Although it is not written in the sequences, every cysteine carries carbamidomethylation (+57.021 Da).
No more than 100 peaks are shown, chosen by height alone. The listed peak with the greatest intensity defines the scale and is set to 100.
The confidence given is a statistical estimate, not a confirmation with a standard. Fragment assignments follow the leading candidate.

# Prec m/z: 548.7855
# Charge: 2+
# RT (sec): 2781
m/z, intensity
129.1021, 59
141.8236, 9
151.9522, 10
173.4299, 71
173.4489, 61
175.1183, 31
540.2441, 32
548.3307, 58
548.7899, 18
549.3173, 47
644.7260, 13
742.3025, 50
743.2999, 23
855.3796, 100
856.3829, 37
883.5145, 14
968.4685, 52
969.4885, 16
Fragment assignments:
y1 175.1183
y4 540.2441
y6 742.3025
y6 iso1 743.2999
y7 855.3796
y7 iso1 856.3829
y8 968.4685
Peptide: KLLSDSYDR, 99%
Elemental formula: C47H77N13O17
Theoretical neutral mass: 1095.5560 Da
Precursor mass error: +0.4 ppm
Bond coverage: 5 of 8
Source protein: X-linked retinitis pigmentosa GTPase regulator-interacting protein 1 (Rpgrip1, Q9EPQ2)
Protein positions: 333-341
Species: Mus musculus
Stretches of unproven order: S4-D5, S6-D8

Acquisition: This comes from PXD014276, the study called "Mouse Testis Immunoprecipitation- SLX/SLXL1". Organism: Mus musculus. Recorded for this sample: material: testis lysate; treatment: SLX/SLXL1 antibody immunoprecipitation. Cleaved with trypsin. MS/MS fragmentation: HCD.